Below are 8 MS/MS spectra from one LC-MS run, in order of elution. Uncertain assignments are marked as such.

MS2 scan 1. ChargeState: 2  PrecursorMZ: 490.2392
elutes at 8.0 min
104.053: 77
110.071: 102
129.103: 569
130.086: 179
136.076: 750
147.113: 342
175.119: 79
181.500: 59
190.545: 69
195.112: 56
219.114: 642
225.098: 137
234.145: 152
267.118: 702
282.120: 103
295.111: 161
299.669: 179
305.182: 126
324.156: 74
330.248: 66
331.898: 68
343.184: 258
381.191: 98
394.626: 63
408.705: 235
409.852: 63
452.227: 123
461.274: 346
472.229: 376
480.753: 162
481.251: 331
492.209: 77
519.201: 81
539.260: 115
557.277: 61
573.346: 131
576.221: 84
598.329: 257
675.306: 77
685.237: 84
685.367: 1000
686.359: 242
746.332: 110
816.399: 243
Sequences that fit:
* YMSHGVASK, probability 99%
Formula: C42H66N12O13S; Measured neutral mass: 978.464 Da; Peptide ends: one end was not made by the enzyme
Fragment ions:
104.053: 77 imm. M
110.071: 102 imm. H
129.103: 569 y1-H2O
130.086: 179 y1-NH3
136.076: 750 imm. Y
147.113: 342 y1
175.119: 79 unknown
181.500: 59 unknown
190.545: 69 unknown
195.112: 56 unknown
219.114: 642 unknown
225.098: 137 int SH
234.145: 152 y2
267.118: 702 a2
282.120: 103 int SHG
295.111: 161 b2
299.669: 179 y6²⁺
305.182: 126 y3
324.156: 74 unknown
330.248: 66 unknown
331.898: 68 unknown
343.184: 258 y7²⁺
381.191: 98 int SHGV
394.626: 63 unknown
408.705: 235 y8²⁺
409.852: 63 unknown
452.227: 123 unknown
461.274: 346 y5
472.229: 376 unknown
480.753: 162 unknown
481.251: 331 unknown
492.209: 77 unknown
519.201: 81 b4
539.260: 115 unknown
557.277: 61 unknown
573.346: 131 unknown
576.221: 84 b5
598.329: 257 y6
675.306: 77 unknown
685.237: 84 unknown
685.367: 1000 y7
686.359: 242 unknown
746.332: 110 b7
816.399: 243 y8

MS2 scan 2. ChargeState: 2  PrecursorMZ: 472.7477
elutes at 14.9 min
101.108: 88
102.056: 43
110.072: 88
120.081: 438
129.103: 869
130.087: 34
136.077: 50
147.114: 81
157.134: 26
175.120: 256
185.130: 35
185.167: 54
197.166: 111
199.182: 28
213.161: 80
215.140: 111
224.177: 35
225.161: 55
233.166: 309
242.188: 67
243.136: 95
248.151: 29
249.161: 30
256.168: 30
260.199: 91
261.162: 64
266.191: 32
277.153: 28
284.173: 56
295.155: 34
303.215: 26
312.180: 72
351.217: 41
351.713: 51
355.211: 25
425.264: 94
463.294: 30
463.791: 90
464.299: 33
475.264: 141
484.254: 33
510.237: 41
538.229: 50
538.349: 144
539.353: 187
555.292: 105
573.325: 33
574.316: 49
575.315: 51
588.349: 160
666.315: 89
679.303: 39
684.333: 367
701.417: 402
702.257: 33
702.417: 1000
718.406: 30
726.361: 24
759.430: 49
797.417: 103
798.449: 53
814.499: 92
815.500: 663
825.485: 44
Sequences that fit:
* FLEAEAHK, probability 98%
Formula: C43H65N11O13; Measured neutral mass: 943.481 Da; Peptide ends: one end was not made by the enzyme
Fragment ions:
101.108: 88 imm. K
102.056: 43 imm. E
110.072: 88 imm. H
120.081: 438 imm. F
129.103: 869 y1-H2O
130.087: 34 y1-NH3
136.077: 50 unknown
147.114: 81 y1
157.134: 26 unknown
175.120: 256 unknown
185.130: 35 unknown
185.167: 54 unknown
197.166: 111 unknown
199.182: 28 unknown
213.161: 80 unknown
215.140: 111 unknown
224.177: 35 unknown
225.161: 55 unknown
233.166: 309 a2
242.188: 67 unknown
243.136: 95 unknown
248.151: 29 unknown
249.161: 30 unknown
256.168: 30 unknown
260.199: 91 unknown
261.162: 64 b2
266.191: 32 unknown
277.153: 28 unknown
284.173: 56 y2
295.155: 34 unknown
303.215: 26 unknown
312.180: 72 unknown
351.217: 41 unknown
351.713: 51 unknown
355.211: 25 y3
425.264: 94 unknown
463.294: 30 unknown
463.791: 90 unknown
464.299: 33 unknown
475.264: 141 unknown
484.254: 33 y4
510.237: 41 unknown
538.229: 50 unknown
538.349: 144 unknown
539.353: 187 unknown
555.292: 105 y5
573.325: 33 unknown
574.316: 49 unknown
575.315: 51 unknown
588.349: 160 unknown
666.315: 89 unknown
679.303: 39 unknown
684.333: 367 y6
701.417: 402 unknown
702.257: 33 unknown
702.417: 1000 unknown
718.406: 30 unknown
726.361: 24 unknown
759.430: 49 unknown
797.417: 103 y7
798.449: 53 unknown
814.499: 92 unknown
815.500: 663 unknown
825.485: 44 unknown

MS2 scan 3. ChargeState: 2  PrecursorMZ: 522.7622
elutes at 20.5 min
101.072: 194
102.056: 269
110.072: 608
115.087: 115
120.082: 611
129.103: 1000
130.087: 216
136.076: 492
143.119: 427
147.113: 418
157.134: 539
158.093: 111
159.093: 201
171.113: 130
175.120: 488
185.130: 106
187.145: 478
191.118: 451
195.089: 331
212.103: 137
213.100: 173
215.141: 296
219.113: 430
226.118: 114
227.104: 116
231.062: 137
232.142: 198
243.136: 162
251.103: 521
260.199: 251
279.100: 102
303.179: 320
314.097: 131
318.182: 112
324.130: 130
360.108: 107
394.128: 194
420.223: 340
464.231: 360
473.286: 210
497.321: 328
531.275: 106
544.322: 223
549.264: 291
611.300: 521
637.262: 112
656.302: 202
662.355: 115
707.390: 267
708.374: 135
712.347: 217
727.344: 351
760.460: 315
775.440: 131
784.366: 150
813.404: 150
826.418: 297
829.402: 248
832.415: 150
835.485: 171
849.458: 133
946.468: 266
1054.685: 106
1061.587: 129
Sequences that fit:
* AFVASNELGH, probability 55%
Measured neutral mass: 1043.510 Da
Fragment ions:
101.072: 194 unknown
102.056: 269 imm. E
110.072: 608 imm. H
115.087: 115 unknown
120.082: 611 imm. F
129.103: 1000 unknown
130.087: 216 unknown
136.076: 492 unknown
143.119: 427 unknown
147.113: 418 unknown
157.134: 539 unknown
158.093: 111 unknown
159.093: 201 unknown
171.113: 130 unknown
175.120: 488 unknown
185.130: 106 unknown
187.145: 478 unknown
191.118: 451 a2
195.089: 331 y2-H2O
212.103: 137 unknown
213.100: 173 y2
215.141: 296 unknown
219.113: 430 b2
226.118: 114 unknown
227.104: 116 unknown
231.062: 137 unknown
232.142: 198 unknown
243.136: 162 unknown
251.103: 521 unknown
260.199: 251 unknown
279.100: 102 unknown
303.179: 320 unknown
314.097: 131 unknown
318.182: 112 b3
324.130: 130 unknown
360.108: 107 unknown
394.128: 194 unknown
420.223: 340 unknown
464.231: 360 unknown
473.286: 210 unknown
497.321: 328 unknown
531.275: 106 unknown
544.322: 223 unknown
549.264: 291 unknown
611.300: 521 unknown
637.262: 112 unknown
656.302: 202 y6
662.355: 115 unknown
707.390: 267 unknown
708.374: 135 unknown
712.347: 217 unknown
727.344: 351 y7
760.460: 315 unknown
775.440: 131 unknown
784.366: 150 unknown
813.404: 150 unknown
826.418: 297 y8
829.402: 248 unknown
832.415: 150 b8
835.485: 171 unknown
849.458: 133 unknown
946.468: 266 unknown
1054.685: 106 unknown
1061.587: 129 unknown

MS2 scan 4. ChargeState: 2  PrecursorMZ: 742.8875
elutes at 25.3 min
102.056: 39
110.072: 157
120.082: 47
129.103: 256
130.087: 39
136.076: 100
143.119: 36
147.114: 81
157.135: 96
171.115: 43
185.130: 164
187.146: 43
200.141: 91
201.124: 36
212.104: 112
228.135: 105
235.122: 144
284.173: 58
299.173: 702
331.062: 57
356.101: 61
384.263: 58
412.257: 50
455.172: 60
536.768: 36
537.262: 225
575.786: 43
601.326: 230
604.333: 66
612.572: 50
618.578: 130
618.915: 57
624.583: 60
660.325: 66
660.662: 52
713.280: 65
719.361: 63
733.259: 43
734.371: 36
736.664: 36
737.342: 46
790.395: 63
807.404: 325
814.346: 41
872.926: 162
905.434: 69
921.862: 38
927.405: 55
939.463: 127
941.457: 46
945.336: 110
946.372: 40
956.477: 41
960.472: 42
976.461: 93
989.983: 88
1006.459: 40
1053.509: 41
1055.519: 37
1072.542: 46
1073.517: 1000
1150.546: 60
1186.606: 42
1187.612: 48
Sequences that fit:
* ALNLPADAN[+0.9840]QDTIK, probability 98%
Formula: C63H105N17O24; Measured neutral mass: 1483.760 Da
Fragment ions:
102.056: 39 unknown
110.072: 157 unknown
120.082: 47 unknown
129.103: 256 y1-H2O
130.087: 39 y1-NH3
136.076: 100 unknown
143.119: 36 unknown
147.114: 81 y1
157.135: 96 a2
171.115: 43 unknown
185.130: 164 b2
187.146: 43 unknown
200.141: 91 int LN-CO
201.124: 36 unknown
212.104: 112 unknown
228.135: 105 int LN
235.122: 144 unknown
284.173: 58 unknown
299.173: 702 b3
331.062: 57 unknown
356.101: 61 unknown
384.263: 58 a4
412.257: 50 b4
455.172: 60 unknown
536.768: 36 unknown
537.262: 225 y10²⁺
575.786: 43 unknown
601.326: 230 unknown
604.333: 66 y5
612.572: 50 unknown
618.578: 130 unknown
618.915: 57 unknown
624.583: 60 unknown
660.325: 66 unknown
660.662: 52 unknown
713.280: 65 unknown
719.361: 63 y6
733.259: 43 unknown
734.371: 36 precursor-NH3²⁺
736.664: 36 unknown
737.342: 46 unknown
790.395: 63 y7
807.404: 325 unknown
814.346: 41 unknown
872.926: 162 unknown
905.434: 69 y8
921.862: 38 unknown
927.405: 55 unknown
939.463: 127 unknown
941.457: 46 unknown
945.336: 110 unknown
946.372: 40 unknown
956.477: 41 unknown
960.472: 42 unknown
976.461: 93 y9
989.983: 88 unknown
1006.459: 40 unknown
1053.509: 41 unknown
1055.519: 37 y10-H2O
1072.542: 46 unknown
1073.517: 1000 y10
1150.546: 60 unknown
1186.606: 42 y11
1187.612: 48 y11 M+1

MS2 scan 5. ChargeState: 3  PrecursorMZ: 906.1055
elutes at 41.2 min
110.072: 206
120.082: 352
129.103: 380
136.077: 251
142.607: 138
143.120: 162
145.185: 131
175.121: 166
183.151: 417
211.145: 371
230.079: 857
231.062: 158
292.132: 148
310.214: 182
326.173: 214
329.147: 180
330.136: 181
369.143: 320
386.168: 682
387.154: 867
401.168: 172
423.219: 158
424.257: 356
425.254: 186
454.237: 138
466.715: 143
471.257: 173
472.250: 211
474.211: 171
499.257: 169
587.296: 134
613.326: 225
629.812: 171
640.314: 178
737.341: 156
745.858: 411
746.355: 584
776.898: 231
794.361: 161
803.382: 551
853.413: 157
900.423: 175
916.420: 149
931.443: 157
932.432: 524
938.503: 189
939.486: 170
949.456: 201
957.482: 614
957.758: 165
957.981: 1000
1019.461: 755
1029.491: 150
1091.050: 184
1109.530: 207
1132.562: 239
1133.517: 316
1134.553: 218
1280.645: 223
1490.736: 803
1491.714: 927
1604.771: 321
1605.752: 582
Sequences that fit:
* DNVGISTDPIVNPN[+0.9840]FISPHNFMMR, probability 75%
* DNVGISTDPIVN[+0.9840]PNFISPHNFMMR, probability 25%
Localization is not certain.
Measured neutral mass: 2715.295 Da
Fragment ions for the first candidate:
110.072: 206 imm. H
120.082: 352 imm. F
129.103: 380 unknown
136.077: 251 unknown
142.607: 138 unknown
143.120: 162 unknown
145.185: 131 unknown
175.121: 166 y1
183.151: 417 int PI-CO
211.145: 371 int PI
230.079: 857 b2
231.062: 158 unknown
292.132: 148 unknown
310.214: 182 int PIV
326.173: 214 int DPI
329.147: 180 b3
330.136: 181 unknown
369.143: 320 b4-NH3
386.168: 682 b4
387.154: 867 unknown
401.168: 172 int STDP
423.219: 158 unknown
424.257: 356 int PIVN
425.254: 186 unknown
454.237: 138 unknown
466.715: 143 y7²⁺
471.257: 173 unknown
472.250: 211 unknown
474.211: 171 unknown
499.257: 169 b5
587.296: 134 unknown
613.326: 225 unknown
629.812: 171 unknown
640.314: 178 y10²⁺
737.341: 156 y12-H2O²⁺
745.858: 411 unknown
746.355: 584 y12²⁺
776.898: 231 unknown
794.361: 161 y13-H2O²⁺
803.382: 551 y13²⁺
853.413: 157 unknown
900.423: 175 precursor-NH3³⁺
916.420: 149 unknown
931.443: 157 unknown
932.432: 524 y7
938.503: 189 unknown
939.486: 170 unknown
949.456: 201 y16-NH3²⁺
957.482: 614 unknown
957.758: 165 unknown
957.981: 1000 y16²⁺
1019.461: 755 y8
1029.491: 150 unknown
1091.050: 184 unknown
1109.530: 207 y19²⁺
1132.562: 239 y9
1133.517: 316 unknown
1134.553: 218 unknown
1280.645: 223 unknown
1490.736: 803 unknown
1491.714: 927 y12
1604.771: 321 unknown
1605.752: 582 y13

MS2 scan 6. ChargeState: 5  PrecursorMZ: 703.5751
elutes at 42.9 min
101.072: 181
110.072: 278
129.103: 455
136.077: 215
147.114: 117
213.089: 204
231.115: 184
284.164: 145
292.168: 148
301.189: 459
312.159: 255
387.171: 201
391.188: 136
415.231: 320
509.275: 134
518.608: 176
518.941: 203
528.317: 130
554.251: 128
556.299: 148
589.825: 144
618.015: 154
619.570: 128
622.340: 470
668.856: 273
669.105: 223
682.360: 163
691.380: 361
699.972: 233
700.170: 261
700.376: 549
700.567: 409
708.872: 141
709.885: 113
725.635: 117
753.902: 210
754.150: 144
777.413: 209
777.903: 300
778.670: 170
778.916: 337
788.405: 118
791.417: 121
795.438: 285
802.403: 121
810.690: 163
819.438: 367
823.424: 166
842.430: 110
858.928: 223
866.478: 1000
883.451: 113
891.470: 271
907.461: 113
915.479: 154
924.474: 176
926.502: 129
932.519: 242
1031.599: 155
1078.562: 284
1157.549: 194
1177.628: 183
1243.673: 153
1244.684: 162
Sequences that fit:
* QFQVIDALRHPEHILAALN[+0.9840]GEHVGTIVYKDE, probability 50%
Measured neutral mass: 3512.839 Da
Fragment ions:
101.072: 181 a1
110.072: 278 imm. H
129.103: 455 unknown
136.077: 215 imm. Y
147.114: 117 unknown
213.089: 204 unknown
231.115: 184 unknown
284.164: 145 unknown
292.168: 148 unknown
301.189: 459 unknown
312.159: 255 unknown
387.171: 201 b3-NH3
391.188: 136 y3
415.231: 320 unknown
509.275: 134 unknown
518.608: 176 unknown
518.941: 203 unknown
528.317: 130 unknown
554.251: 128 y4
556.299: 148 unknown
589.825: 144 unknown
618.015: 154 unknown
619.570: 128 unknown
622.340: 470 unknown
668.856: 273 unknown
669.105: 223 unknown
682.360: 163 unknown
691.380: 361 unknown
699.972: 233 precursor-H2O⁵⁺
700.170: 261 precursor-NH3⁵⁺
700.376: 549 precursor-NH3⁵⁺ M+1
700.567: 409 unknown
708.872: 141 b12-H2O²⁺
709.885: 113 unknown
725.635: 117 unknown
753.902: 210 unknown
754.150: 144 unknown
777.413: 209 b13-H2O²⁺
777.903: 300 b13-NH3²⁺
778.670: 170 unknown
778.916: 337 unknown
788.405: 118 unknown
791.417: 121 unknown
795.438: 285 unknown
802.403: 121 b7
810.690: 163 unknown
819.438: 367 unknown
823.424: 166 y15²⁺
842.430: 110 unknown
858.928: 223 y16²⁺
866.478: 1000 unknown
883.451: 113 unknown
891.470: 271 unknown
907.461: 113 y8-NH3
915.479: 154 b8
924.474: 176 y8
926.502: 129 b16-NH3²⁺
932.519: 242 unknown
1031.599: 155 unknown
1078.562: 284 unknown
1157.549: 194 unknown
1177.628: 183 b21²⁺
1243.673: 153 unknown
1244.684: 162 unknown

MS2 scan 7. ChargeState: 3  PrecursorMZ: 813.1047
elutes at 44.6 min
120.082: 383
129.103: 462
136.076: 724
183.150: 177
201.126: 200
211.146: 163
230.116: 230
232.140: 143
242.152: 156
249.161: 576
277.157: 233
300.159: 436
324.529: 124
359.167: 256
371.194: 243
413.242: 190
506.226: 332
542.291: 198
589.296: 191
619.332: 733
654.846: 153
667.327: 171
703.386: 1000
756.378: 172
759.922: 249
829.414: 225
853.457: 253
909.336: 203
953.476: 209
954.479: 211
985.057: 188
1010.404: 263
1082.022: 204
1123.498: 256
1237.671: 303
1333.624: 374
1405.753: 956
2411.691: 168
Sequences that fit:
* FTQELIDAIPAPIFYKDLEGR at M+1, probability 90%
Formula: C114H174N26O33; Measured neutral mass: 2436.292 Da (M+1 peak)
Fragment ions:
120.082: 383 imm. F
129.103: 462 unknown
136.076: 724 imm. Y
183.150: 177 int IP-CO
201.126: 200 unknown
211.146: 163 int IP
230.116: 230 int TQ
232.140: 143 y2
242.152: 156 unknown
249.161: 576 unknown
277.157: 233 unknown
300.159: 436 unknown
324.529: 124 unknown
359.167: 256 b3-H2O
371.194: 243 int QEL
413.242: 190 int LIDA
506.226: 332 b4
542.291: 198 unknown
589.296: 191 y5
619.332: 733 y10²⁺
654.846: 153 y11²⁺
667.327: 171 unknown
703.386: 1000 y12²⁺
756.378: 172 unknown
759.922: 249 y13²⁺
829.414: 225 b7-H2O
853.457: 253 unknown
909.336: 203 unknown
953.476: 209 unknown
954.479: 211 unknown
985.057: 188 unknown
1010.404: 263 unknown
1082.022: 204 unknown
1123.498: 256 unknown
1237.671: 303 y10
1333.624: 374 unknown
1405.753: 956 y12
2411.691: 168 unknown

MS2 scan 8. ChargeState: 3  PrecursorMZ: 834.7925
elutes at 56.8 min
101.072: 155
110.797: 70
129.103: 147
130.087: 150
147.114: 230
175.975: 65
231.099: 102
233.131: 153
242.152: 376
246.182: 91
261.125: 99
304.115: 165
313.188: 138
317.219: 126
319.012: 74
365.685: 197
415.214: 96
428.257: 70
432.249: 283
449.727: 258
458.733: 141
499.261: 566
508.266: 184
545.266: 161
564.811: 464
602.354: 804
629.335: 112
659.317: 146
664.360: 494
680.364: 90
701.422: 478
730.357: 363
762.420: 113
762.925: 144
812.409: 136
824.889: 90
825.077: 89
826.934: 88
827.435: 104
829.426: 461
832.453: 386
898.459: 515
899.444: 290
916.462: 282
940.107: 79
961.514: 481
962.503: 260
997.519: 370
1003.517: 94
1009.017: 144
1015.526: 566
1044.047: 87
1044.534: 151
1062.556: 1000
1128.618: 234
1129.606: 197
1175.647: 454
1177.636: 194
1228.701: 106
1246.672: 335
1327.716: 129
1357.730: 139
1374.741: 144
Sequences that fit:
* PYAGGVNAVSVLQALTEMVGLDAVK, probability 90%
Formula: C111H184N28O35S; Measured neutral mass: 2501.356 Da; Peptide ends: one end was not made by the enzyme
Fragment ions:
101.072: 155 imm. Q
110.797: 70 unknown
129.103: 147 y1-H2O
130.087: 150 y1-NH3
147.114: 230 y1
175.975: 65 unknown
231.099: 102 int TE
233.131: 153 a2
242.152: 376 int LQ
246.182: 91 y2
261.125: 99 b2
304.115: 165 unknown
313.188: 138 int LQA
317.219: 126 y3
319.012: 74 unknown
365.685: 197 unknown
415.214: 96 y4-NH3
428.257: 70 unknown
432.249: 283 y4
449.727: 258 unknown
458.733: 141 unknown
499.261: 566 unknown
508.266: 184 unknown
545.266: 161 b6
564.811: 464 unknown
602.354: 804 y6
629.335: 112 unknown
659.317: 146 b7
664.360: 494 unknown
680.364: 90 unknown
701.422: 478 y7
730.357: 363 b8
762.420: 113 unknown
762.925: 144 unknown
812.409: 136 b9-NH3
824.889: 90 unknown
825.077: 89 unknown
826.934: 88 unknown
827.435: 104 unknown
829.426: 461 b9
832.453: 386 y8
898.459: 515 b10-H2O
899.444: 290 b10-NH3
916.462: 282 b10
940.107: 79 unknown
961.514: 481 y9
962.503: 260 unknown
997.519: 370 b11-H2O
1003.517: 94 unknown
1009.017: 144 unknown
1015.526: 566 b11
1044.047: 87 unknown
1044.534: 151 y10-H2O
1062.556: 1000 y10
1128.618: 234 b12
1129.606: 197 unknown
1175.647: 454 y11
1177.636: 194 unknown
1228.701: 106 unknown
1246.672: 335 y12
1327.716: 129 b14
1357.730: 139 y13-NH3
1374.741: 144 y13

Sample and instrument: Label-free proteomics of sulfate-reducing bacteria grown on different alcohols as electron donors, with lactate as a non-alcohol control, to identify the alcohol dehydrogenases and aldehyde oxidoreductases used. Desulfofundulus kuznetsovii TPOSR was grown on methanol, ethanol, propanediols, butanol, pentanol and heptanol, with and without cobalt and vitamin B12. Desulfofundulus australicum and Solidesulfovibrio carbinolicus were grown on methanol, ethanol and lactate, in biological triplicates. The sample: material: cells; genotype: wild type; treatment: electron donor: methanol; dose: 20 mM; medium: sulfate basal medium with cobalt and vitamin B12; time: mid-exponential phase. Peptides were generated by digestion with trypsin. The mass spectrometer used was Orbitrap Exploris 480, with HCD as the fragmentation method.